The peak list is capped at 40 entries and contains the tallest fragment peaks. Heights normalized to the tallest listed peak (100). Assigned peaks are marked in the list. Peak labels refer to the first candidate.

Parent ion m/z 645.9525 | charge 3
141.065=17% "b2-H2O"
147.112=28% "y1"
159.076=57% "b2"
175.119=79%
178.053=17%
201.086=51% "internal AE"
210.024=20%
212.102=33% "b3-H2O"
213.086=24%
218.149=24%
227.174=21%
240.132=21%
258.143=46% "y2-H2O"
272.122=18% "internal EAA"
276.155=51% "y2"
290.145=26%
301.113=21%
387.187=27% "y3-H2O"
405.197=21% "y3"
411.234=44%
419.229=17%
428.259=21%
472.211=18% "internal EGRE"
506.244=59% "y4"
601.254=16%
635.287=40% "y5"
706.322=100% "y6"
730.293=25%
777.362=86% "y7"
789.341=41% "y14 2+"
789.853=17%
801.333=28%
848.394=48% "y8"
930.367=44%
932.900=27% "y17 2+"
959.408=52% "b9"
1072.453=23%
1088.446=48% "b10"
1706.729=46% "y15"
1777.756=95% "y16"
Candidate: ASAEGREEEEAAAETEEK
Confidence: 0.99
Modified residues: none; Chemical formula: C76H122N22O37; Calculated monoisotopic mass: 1934.8341 Da; Error: +0.8 ppm; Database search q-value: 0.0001; Protein: Protein flightless-1 homolog (Flii, Q5RKI5); Protein positions: 959-976; Precursor neutral mass: 1934.836 Da; Order not shown by the fragments: G5-E9

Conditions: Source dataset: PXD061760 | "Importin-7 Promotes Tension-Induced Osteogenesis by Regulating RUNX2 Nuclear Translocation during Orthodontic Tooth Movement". The sample was prepared from Rattus norvegicus. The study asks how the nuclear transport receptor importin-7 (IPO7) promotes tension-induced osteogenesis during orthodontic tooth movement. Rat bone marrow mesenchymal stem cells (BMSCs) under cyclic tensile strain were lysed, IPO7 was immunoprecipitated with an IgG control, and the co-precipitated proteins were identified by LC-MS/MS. Sample details: material: bone marrow mesenchymal stem cells (lysate); pull-down: IgG control; extract: immunoprecipitate. The protease here was trypsin. The measurements were made on Q Exactive. Fragment m/z values are singly charged equivalents where a charge could be assigned, and as recorded otherwise.